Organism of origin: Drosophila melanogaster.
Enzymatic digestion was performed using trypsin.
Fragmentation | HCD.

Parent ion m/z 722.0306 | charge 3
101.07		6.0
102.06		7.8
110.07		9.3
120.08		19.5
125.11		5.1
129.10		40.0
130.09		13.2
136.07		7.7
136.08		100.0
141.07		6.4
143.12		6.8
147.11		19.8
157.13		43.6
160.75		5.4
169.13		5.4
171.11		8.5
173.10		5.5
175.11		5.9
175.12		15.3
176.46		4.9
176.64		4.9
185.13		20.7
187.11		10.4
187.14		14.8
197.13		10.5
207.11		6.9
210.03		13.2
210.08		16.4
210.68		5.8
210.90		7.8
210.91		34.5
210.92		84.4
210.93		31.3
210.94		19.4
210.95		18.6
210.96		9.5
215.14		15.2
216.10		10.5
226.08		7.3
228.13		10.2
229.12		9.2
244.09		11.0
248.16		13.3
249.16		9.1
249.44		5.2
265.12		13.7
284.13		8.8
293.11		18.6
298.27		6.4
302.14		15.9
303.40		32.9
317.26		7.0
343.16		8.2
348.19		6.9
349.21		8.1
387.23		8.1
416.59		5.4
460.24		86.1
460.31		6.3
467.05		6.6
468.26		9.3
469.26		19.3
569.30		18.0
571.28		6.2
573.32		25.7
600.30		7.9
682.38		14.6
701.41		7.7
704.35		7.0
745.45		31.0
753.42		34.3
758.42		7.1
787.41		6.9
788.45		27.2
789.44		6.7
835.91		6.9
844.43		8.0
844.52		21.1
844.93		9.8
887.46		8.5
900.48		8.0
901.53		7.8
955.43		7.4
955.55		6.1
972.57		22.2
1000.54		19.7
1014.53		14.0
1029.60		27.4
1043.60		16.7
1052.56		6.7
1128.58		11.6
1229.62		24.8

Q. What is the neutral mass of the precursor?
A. Mass (neutral) 2163.070 Da, computed as (m/z − 1.00728) × 3.

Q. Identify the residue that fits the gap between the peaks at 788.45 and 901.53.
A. The residue mass of leucine or isoleucine (L/I) is 113.08, which matches the gap of 113.08.

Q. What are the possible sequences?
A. ALYENESANEAALSKIPMGR
Confidence: 99%
Alternative assignments: nothing close

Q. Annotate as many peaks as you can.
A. imm(E) = 102.06, imm(Y) = 136.08, a2 = 157.13, y1 = 175.12, b2 = 185.13, b3 = 348.19, y4 = 460.24, y5 = 573.32, y6 = 701.41, y15^2+ = 787.41, y7 = 788.45, y16-NH3^2+ = 835.91, y16^2+ = 844.43, y16^2+ isotope = 844.93, y8 = 901.53, y9-NH3 = 955.55, y9 = 972.57, y10 = 1043.60
Apparently also in the isolation window: VSDLGQVGEVVITK, charge 2, m/z 722.41; its peaks: y1 = 147.11, b2 = 187.11, y2 = 248.16, b3 = 302.14, y4 = 460.31, b6 = 600.30, y7 = 745.45, y8 = 844.52, y10 = 1029.60